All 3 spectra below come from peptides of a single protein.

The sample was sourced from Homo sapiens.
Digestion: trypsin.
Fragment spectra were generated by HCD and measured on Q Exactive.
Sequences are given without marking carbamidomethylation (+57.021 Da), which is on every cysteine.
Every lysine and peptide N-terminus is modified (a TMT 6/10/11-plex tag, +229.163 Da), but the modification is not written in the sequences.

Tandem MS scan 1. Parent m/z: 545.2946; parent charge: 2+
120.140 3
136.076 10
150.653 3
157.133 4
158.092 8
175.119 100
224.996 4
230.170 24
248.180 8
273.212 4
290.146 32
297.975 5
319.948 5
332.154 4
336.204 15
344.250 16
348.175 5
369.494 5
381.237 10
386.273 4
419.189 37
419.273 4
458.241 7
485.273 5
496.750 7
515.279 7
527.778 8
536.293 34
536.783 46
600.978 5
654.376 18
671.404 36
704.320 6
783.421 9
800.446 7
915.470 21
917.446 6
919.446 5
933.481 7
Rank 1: RGLDEDR
Match probability: 85%
Peak assignments: 175.12 -> y1; 536.78 -> p-NH3^2; 419.19 -> y3; 671.40 -> b4; 536.29 -> p-H2O^2; 290.15 -> y2; 230.17 -> whole tag; 915.47 -> b6; 654.38 -> b4-NH3; 336.20 -> b4^2; 783.42 -> b5-NH3; 158.09 -> y1-NH3; 458.24 -> b6^2; 800.45 -> b5; 704.32 -> y6; 386.27 -> b1

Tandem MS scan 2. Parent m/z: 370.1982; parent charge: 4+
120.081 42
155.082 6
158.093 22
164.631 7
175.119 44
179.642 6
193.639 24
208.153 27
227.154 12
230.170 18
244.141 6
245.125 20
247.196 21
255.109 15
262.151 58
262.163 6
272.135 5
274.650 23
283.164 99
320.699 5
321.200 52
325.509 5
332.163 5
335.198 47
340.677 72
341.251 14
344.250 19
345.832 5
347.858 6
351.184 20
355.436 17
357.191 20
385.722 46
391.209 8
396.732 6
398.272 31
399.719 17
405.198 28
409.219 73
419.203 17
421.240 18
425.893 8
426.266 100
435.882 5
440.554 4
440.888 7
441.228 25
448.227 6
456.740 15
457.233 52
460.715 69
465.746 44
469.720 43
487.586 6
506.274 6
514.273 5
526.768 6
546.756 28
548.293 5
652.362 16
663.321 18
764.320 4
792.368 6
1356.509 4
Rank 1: RGPEEDRFSR
Match probability: 99%
Peak assignments: 426.27 -> b2-NH3; 283.16 -> y4^2; 409.22 -> y3; 340.68 -> y5^2; 460.72 -> y7-H2O^2; 262.15 -> y2; 457.23 -> b6^2; 335.20 -> b4^2; 175.12 -> y1; 469.72 -> y7^2; 120.08 -> immonium F; 546.76 -> y9^2; 405.20 -> y6^2; 193.64 -> b1^2; 274.65 -> y4-NH3^2; 158.09 -> y1-NH3; 245.13 -> y2-NH3; 357.19 -> b7^3; 663.32 -> y5-NH3; 230.17 -> whole tag; 419.20 -> internal-DRF; 399.72 -> b5^2; 652.36 -> b4-NH3; 391.21 -> y3-H2O; 792.37 -> y6-NH3; 262.16 -> b3-NH3^2; 244.14 -> y2-H2O; 155.08 -> internal-GP; 526.77 -> b7-NH3^2; 448.23 -> b6-H2O^2; 332.16 -> y5-NH3^2; 345.83 -> y8^3; 272.14 -> internal-DR; 548.29 -> y4-NH3

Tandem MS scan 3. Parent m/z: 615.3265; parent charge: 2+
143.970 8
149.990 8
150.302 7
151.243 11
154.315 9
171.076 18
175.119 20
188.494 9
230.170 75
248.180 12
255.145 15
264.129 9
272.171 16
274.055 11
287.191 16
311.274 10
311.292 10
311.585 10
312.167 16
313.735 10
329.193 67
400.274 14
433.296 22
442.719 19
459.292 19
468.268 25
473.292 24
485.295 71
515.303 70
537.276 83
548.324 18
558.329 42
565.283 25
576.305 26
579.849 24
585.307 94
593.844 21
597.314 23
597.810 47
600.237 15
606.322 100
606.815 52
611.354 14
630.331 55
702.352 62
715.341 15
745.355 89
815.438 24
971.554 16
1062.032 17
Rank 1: GLDDDRGPR
Match probability: 99%
Peak assignments: 606.32 -> p-H2O^2; 745.36 -> b5; 230.17 -> whole tag; 485.30 -> y4; 515.30 -> b3; 329.19 -> y3; 630.33 -> b4; 606.82 -> p-NH3^2; 468.27 -> y4-NH3; 175.12 -> y1; 442.72 -> b6-NH3^2; 272.17 -> y2; 287.19 -> b1; 312.17 -> y3-NH3; 715.34 -> y6; 255.15 -> y2-NH3; 400.27 -> b2

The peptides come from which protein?
Eukaryotic translation initiation factor 3 subunit A (EIF3A, Q14152).

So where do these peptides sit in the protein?
RGPEEDRFSR (970-979), RGLDEDR (1020-1026), GLDDDRGPR (1072-1080).

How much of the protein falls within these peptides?
Sequence coverage is 2% (26 of 1382 residues).